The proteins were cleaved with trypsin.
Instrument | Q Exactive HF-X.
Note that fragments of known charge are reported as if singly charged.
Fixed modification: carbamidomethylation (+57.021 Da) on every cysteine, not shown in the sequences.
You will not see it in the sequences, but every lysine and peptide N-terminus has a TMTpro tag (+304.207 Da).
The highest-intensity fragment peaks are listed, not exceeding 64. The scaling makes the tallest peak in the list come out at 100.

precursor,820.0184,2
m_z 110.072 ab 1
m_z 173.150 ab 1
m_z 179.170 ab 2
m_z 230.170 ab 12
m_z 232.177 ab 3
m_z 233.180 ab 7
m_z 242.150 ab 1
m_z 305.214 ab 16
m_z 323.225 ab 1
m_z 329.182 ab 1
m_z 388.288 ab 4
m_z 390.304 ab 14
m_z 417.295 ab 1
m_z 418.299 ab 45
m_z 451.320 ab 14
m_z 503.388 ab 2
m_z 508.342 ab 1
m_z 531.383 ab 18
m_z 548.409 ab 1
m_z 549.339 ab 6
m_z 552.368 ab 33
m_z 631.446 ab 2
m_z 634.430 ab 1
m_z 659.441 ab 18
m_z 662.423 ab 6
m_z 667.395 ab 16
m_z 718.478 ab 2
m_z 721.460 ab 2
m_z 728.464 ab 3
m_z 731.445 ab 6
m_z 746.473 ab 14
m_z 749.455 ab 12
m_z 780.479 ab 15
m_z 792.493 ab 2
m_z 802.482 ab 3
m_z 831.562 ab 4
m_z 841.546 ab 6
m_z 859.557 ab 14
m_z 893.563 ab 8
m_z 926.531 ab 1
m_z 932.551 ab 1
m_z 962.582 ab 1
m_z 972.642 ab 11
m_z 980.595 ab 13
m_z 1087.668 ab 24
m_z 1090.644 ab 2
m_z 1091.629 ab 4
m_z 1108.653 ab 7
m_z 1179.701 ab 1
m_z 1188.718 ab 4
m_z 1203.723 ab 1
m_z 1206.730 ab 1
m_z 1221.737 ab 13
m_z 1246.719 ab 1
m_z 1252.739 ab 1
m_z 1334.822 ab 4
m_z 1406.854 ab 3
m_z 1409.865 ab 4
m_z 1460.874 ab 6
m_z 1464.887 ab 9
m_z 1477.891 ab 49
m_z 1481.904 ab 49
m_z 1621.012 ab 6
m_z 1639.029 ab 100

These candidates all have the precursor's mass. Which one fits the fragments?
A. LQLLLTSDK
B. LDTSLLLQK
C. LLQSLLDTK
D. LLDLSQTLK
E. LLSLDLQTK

C
b and y ions matched: 6 for A, 4 for B, 16 for C, 6 for D and 8 for E.

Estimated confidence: confident
Matched peaks: 1639.029 (p), 418.299 (b1), 552.368 (y2), 1087.668 (b7), 531.383 (b2), 659.441 (b3), 667.395 (y3), 305.214 (intact tag), 780.479 (y4), 451.320 (y1), 859.557 (b5), 746.473 (b4), 390.304 (a1), 980.595 (y6), 1221.737 (y8), 972.642 (b6), 893.563 (y5), 1108.653 (y7), 841.546 (b5-H2O), 1091.629 (y7-NH3), 1188.718 (b8), 831.562 (a5), 728.464 (b4-H2O), 503.388 (a2), 631.446 (a3), 718.478 (a4), 1090.644 (y7-H2O), 962.582 (y6-H2O), 242.150 (internal LQ), 329.182 (internal LQS), 1203.723 (y8-H2O)